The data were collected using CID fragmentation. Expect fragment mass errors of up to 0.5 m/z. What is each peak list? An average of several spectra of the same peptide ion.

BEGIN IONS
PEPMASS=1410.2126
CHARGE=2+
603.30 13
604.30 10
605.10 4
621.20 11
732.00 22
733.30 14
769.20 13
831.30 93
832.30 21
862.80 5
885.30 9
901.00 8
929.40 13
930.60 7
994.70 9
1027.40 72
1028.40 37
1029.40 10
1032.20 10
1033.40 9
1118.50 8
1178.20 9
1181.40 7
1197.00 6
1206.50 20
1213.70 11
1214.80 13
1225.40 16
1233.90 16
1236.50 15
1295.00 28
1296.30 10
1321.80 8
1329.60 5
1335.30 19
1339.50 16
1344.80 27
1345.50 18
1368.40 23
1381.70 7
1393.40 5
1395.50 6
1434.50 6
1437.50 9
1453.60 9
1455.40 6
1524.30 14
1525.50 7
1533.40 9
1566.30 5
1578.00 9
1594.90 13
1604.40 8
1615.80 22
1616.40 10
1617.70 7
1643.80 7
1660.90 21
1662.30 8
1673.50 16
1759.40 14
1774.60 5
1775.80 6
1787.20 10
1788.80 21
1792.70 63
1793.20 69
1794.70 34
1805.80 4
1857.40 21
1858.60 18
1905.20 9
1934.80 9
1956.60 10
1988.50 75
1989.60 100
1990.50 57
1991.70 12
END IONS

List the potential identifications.
1. VEKFDLVPVPTNLYGDFFTGDAYVI: 99%

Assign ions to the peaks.
* 732.00 = b6
* 831.30 = b7
* 832.30 = b7+i
* 885.30 = y8
* 1027.40 = b9
* 1028.40 = b9+i
* 1032.20 = y9
* 1178.20 = b21^2
* 1213.70 = b22^2
* 1225.40 = b11
* 1295.00 = b23^2
* 1296.30 = y23^2
* 1339.50 = b12
* 1344.80 = b24^2
* 1434.50 = b13-18
* 1615.80 = b14
* 1774.60 = y16-18
* 1775.80 = y16-17
* 1792.70 = y16
* 1934.80 = b17
* 1988.50 = y18

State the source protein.
Gelsolin (GSN, P06396), residues 73 to 97.

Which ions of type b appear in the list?
b6, b7, b9, b11, b12, b14, b17, b21, b22, b23 and b24.

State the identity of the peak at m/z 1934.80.
Identity of m/z 1934.80: b17 - the first 17 residues (VEKFDLVPVPTNLYGDF), charge 1+.

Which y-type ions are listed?
y8, y9, y16, y18 and y23.